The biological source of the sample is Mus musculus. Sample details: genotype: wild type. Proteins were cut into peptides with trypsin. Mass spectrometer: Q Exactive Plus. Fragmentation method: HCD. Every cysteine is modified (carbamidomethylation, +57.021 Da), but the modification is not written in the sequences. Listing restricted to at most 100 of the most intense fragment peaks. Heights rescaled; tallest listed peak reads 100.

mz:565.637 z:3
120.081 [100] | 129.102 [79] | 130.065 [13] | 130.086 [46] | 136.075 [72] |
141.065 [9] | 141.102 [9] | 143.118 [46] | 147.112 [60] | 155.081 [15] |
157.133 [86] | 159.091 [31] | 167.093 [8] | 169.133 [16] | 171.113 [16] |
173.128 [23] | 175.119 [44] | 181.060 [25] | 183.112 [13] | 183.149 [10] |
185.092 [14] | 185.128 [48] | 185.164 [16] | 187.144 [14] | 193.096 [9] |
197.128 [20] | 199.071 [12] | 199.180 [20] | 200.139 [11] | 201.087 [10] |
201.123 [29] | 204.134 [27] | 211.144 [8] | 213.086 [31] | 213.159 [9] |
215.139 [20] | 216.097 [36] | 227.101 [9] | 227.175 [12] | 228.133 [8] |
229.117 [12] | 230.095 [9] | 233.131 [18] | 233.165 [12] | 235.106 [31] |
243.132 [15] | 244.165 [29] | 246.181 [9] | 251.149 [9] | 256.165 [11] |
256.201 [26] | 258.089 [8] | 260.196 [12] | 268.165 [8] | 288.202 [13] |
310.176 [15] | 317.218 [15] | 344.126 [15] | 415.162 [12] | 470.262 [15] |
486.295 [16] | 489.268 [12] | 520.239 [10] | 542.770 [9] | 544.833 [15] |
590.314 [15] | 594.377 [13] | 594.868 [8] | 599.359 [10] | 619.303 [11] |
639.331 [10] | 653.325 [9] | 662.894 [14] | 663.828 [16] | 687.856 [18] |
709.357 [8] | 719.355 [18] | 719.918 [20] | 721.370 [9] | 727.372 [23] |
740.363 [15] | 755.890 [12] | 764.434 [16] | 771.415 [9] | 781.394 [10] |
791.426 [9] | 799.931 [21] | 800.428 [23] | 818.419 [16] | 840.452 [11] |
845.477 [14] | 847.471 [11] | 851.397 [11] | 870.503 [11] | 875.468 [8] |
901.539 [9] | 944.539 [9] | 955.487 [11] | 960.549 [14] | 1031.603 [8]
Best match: ALAILEEHVTDENLK
Conf.: 99%
Modifications: none
Formula: C74H123N19O26
Bonds covered: 9 of 14
Protein: Oxidoreductase-like domain-containing protein 1 (Oxld1, Q9CR10)
Species: Mus musculus
Measured neutral mass: 1693.889 Da
Stretches of unproven order: A1-L2, L5-E6, T10-N13
Fragment matches: 129.10 = y1-H2O, 130.09 = y1-NH3, 147.11 = y1, 157.13 = a2, 185.13 = b2, 256.17 = b3, 260.20 = y2, 542.77 = y9^2, 663.83 = y11^2, 709.36 = b13-H2O^2, 719.36 = y6, 755.89 = y13^2, 818.42 = y7, 955.49 = y8